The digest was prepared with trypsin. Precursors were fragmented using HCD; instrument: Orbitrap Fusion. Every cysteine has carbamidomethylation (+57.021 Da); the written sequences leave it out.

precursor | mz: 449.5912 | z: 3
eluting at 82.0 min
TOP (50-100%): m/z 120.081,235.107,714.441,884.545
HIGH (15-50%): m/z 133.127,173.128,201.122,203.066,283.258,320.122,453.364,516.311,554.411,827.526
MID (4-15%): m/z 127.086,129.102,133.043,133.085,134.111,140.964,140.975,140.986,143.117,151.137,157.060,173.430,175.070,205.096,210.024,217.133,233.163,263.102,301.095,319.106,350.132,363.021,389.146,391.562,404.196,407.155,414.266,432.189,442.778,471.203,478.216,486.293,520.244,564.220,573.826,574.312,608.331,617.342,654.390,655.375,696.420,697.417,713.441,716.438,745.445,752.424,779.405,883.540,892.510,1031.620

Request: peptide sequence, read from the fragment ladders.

Given a precursor m/z of 449.5912 and a charge of 3+, the neutral mass equals 1345.752 Da.

y ions: C-terminus first, starting mass water plus a proton (19.018):
y1 151.137: +132.119 = K(+4.03)
y2 283.258: +132.121 = K(+4.03)
y4 453.364: +170.106 = a gap that fits A + V, or G + L/I (order open)
y5 554.411: +101.047 = T
y6 714.441: +160.030 = C(+57.02)
y7 827.526: +113.085 = L/I
y8 884.545: +57.019 = G
y9 1031.620: +147.075 = F
What remains between the final y ion and the whole peptide (MH+)? 315.14 = a gap that fits E + W (order open)

Take a proton (1.007) as the start and read the b series from the N-terminus:
b2 201.122: +200.115 = a gap that fits L/I + S, or T + V (order open)
b(n) 520.244: +319.122 = a gap, not read here

Given the precursor mass, the b ion at 201.122 and the y ion at 1031.620 break bonds that are 115.02 apart: D

That gives [gap 200.115]DFGLCT[gap 170.106]K(+4.03)K(+4.03); these steps do not settle the rest. Read L as L or I.

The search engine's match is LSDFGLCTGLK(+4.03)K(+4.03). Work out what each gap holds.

LS weighs 200.116, for the gap of 200.115.
GL weighs 170.106, for the gap of 170.106.
Its calculated mass is 1345.752 Da, and the precursor gives 1345.752.

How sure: 99%
Assignments:
120.081 → Imm-F
133.043 → Imm-C(cam)
133.127 → y1-18
134.111 → y1-17
151.137 → y1
173.128 → a2
175.070 → int(SD-28)
201.122 → b2
203.066 → int(SD)
205.096 → int(FG)
235.107 → int(DF-28)
263.102 → int(DF)
283.258 → y2
301.095 → int(CTG-18)
319.106 → int(CTG)
320.122 → int(DFG)
350.132 → int(SDF)
407.155 → int(SDFG)
414.266 → y7^2
432.189 → int(GLCT)
442.778 → y8^2
453.364 → y4
516.311 → y9^2
520.244 → b5
554.411 → y5
573.826 → y10^2
608.331 → y11-18^2
617.342 → y11^2
697.417 → y6-17
714.441 → y6
827.526 → y7
884.545 → y8
1031.620 → y9